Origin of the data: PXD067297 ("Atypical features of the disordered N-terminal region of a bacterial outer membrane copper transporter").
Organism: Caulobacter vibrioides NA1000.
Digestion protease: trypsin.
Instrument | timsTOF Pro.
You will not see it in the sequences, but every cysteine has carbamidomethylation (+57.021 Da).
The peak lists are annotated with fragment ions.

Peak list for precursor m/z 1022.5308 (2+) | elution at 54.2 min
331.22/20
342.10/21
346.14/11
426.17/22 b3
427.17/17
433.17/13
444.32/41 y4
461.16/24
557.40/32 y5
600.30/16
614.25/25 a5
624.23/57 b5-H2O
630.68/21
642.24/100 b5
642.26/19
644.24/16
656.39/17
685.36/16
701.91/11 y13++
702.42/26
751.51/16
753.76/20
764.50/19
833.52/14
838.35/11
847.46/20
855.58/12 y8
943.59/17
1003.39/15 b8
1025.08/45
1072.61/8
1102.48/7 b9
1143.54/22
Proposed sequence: YDFSEPYTVSGIQIIALK
ID confidence: 90%
Monoisotopic mass: 2043.0565 Da
Matched intensity: 43%
Protein: Cystine-binding protein (CCNA_01508, A0A0H3C890)
Location: 116-133
Observed mass: 2043.047 Da
Order not fixed by the main ion series: Y1-F3, S4-E5, P6-T8, G11-Q13, I15-K18